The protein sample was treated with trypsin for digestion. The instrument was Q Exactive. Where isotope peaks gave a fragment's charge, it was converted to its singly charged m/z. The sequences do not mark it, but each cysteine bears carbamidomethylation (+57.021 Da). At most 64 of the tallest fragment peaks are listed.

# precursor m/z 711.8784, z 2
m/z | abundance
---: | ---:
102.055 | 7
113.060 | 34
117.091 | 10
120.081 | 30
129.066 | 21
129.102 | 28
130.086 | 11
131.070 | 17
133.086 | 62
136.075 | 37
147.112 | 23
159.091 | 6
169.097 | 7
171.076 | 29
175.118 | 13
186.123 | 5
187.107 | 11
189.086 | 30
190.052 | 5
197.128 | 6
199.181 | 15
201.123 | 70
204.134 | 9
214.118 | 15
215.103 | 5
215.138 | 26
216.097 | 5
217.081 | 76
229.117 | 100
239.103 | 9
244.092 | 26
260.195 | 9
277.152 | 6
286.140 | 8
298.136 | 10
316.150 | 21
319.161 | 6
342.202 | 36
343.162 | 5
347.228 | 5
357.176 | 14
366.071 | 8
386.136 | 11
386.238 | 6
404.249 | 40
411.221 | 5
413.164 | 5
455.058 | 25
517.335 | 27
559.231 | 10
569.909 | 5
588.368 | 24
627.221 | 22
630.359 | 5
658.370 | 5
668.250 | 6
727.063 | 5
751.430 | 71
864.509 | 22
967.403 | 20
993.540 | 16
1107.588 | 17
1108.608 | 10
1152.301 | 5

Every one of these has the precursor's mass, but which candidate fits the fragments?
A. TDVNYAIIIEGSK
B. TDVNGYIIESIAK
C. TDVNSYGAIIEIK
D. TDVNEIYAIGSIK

Candidate D, TDVNEIYAIGSIK.

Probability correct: 99%
Matched peaks:
102.06  imm. E
129.10  y1-H2O
130.09  y1-NH3
136.08  imm. Y
147.11  y1
189.09  a2
217.08  b2
260.20  y2
298.14  b3-H2O
316.15  b3
343.16  int VNE
347.23  y3
357.18  int NEI
386.24  y4-H2O
404.25  y4
413.16  b4-NH3
517.34  y5
559.23  b5
588.37  y6
751.43  y7
864.51  y8
993.54  y9
1107.59  y10